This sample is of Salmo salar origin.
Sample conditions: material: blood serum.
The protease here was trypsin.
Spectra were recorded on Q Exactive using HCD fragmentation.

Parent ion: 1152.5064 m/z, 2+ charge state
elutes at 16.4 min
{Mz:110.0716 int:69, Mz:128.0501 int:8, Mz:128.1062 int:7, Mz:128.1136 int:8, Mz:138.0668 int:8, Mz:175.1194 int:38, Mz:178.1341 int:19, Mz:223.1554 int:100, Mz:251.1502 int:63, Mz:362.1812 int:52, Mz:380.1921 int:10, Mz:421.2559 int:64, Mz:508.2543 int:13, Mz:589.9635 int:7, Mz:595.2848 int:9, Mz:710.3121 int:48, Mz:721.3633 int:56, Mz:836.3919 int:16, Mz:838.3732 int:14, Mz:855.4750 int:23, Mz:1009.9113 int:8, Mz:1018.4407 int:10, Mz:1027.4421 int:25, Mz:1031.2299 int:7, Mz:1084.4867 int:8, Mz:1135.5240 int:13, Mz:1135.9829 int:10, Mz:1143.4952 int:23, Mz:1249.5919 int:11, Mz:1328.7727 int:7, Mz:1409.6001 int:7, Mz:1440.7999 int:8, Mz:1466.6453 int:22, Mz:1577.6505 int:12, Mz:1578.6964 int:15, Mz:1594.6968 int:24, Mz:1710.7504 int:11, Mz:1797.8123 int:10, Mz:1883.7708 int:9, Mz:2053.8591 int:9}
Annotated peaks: {"175.1194": "y1 +R", "421.2559": "y3 +VF", "721.3633": "y6 +NAD", "836.3919": "y7 +D", "1249.5919": "y13", "1466.6453": "y15 +GC[Carbamidomethyl]", "1594.6968": "y16 +Q", "2053.8591": "y20", "1027.4421": "y20 2+", "251.1502": "b2 +HI", "380.1921": "b3 +E", "508.2543": "b4 +Q", "595.2848": "b5 +S", "710.3121": "b6 +D", "838.3732": "b7 +Q", "1883.7708": "b19", "1018.4407": "y20-H2O 2+", "362.1812": "b3-H2O", "223.1554": "a2", "1143.4952": "precursor-H2O 2+", "110.0716": "imm(H)"}
Candidate sequences:
#1 HIEQSDQGC[Carbamidomethyl]GGGGGKDNADVFR 0.99
Modifications: carbamidomethylation on C9
Chemical formula: C92H142N32O36S
Theoretical neutral mass: 2302.9985 Da
Error: -0.1 ppm
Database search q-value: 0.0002
Source protein: Complement C5 isoform X1 (c5, A0A1S3PRG9)
Position in protein: 630-651
Observed mass: 2302.998 Da
Residues whose order the peaks leave open: H1-I2, G8-C9, G10-K15, N17-D19, V20-F21